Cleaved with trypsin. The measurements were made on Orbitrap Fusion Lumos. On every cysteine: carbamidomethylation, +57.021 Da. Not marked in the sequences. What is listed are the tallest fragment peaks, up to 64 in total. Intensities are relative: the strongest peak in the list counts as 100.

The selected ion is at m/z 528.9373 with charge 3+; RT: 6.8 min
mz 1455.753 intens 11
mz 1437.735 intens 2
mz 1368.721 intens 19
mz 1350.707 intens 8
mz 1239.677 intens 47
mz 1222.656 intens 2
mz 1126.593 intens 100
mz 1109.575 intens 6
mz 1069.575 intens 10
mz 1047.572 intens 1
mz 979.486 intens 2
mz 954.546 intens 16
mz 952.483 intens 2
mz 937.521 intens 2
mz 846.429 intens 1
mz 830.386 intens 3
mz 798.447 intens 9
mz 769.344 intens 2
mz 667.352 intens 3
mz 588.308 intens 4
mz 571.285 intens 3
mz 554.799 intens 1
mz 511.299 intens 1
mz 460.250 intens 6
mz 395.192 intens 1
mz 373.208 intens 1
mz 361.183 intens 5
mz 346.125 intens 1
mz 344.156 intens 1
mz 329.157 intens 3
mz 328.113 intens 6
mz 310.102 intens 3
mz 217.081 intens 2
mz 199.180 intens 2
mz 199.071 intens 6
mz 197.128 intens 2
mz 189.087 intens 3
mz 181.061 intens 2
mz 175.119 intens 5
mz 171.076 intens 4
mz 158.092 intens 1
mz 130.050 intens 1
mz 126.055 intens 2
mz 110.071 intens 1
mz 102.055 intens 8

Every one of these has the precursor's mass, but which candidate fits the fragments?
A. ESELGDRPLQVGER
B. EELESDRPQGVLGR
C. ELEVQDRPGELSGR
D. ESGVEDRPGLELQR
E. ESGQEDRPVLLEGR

Selected: A, ESELGDRPLQVGER. The b and y ion matches total 13 for A, 2 for B, 2 for C, 4 for D and 5 for E.

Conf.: secure
Peak annotations:
- y10, 1126.593
- y11, 1239.677
- y12, 1368.721
- y8, 954.546
- y13, 1455.753
- y9, 1069.575
- y7, 798.447
- y12-18, 1350.707
- a1, 102.055
- b2-18, 199.071
- b3-18, 328.113
- y10-17, 1109.575
- y4, 460.250
- y3, 361.183
- y1, 175.119
- y5, 588.308
- a2, 189.087
- int GDR, 329.157
- y5-17, 571.285
- b2, 217.081
- y11-17, 1222.656
- b7-18, 769.344
- b9-18, 979.486
- y8-17, 937.521
- y13-18, 1437.735
- b3, 346.125
- y1-17, 158.092
- y10-18^2, 554.799
- y3-17, 344.156